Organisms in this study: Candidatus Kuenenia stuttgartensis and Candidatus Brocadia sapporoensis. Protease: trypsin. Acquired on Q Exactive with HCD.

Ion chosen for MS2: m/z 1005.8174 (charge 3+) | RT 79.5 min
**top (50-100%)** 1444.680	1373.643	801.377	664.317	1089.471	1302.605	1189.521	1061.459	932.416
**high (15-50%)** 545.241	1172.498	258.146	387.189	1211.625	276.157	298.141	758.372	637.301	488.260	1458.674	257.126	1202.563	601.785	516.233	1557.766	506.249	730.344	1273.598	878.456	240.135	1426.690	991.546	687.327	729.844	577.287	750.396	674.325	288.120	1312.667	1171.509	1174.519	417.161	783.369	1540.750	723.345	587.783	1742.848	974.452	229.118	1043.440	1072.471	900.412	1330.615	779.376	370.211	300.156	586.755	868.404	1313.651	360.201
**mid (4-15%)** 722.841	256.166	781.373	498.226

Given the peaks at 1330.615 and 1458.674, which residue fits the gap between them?
gap=128.059; residue=glutamine (Q); residue mass=128.059

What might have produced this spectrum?
VSEAEKNSEDLAGQIAALQEMHSATEEK
ID confidence: confident, 99%

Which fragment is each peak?
internal DL = 229.118, internal IAA = 256.166, internal AGQ = 257.126, y2-H2O = 258.146, y2 = 276.157, internal SEA = 288.120, b3-H2O = 298.141, internal DLA = 300.156, internal LAGQ = 370.211, b4 = 387.189, internal SEAE = 417.161, b5-H2O = 498.226, y4 = 506.249, b5 = 516.233, b10++ = 545.241, y5 = 577.287, y10-NH3++ = 586.755, b11++ = 601.785, b12++ = 637.301, y6 = 664.317, y12++ = 687.327, y13++ = 722.841, y13++ 13C = 723.345, b14++ = 729.844, b14++ 13C = 730.344, b7 = 758.372, y7-H2O = 783.369, y7 = 801.377, y8 = 932.416, b9 = 974.452, y9 = 1061.459, b10 = 1089.471, y10-H2O = 1171.509, y10-NH3 = 1172.498, y10 = 1189.521, b11 = 1202.563, b12 = 1273.598, y11 = 1302.605, b13 = 1330.615, y12 = 1373.643, y13 = 1444.680, b14 = 1458.674, y14-NH3 = 1540.750, y14 = 1557.766, y16 = 1742.848

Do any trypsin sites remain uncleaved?
1; cleavage was missed after K6.

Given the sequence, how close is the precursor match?
The expected m/z is 1005.8119, making the error +5.5 ppm.

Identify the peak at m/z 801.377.
The peak at m/z 801.377 belongs to y7, i.e. the last 7 residues (HSATEEK), charge 1+.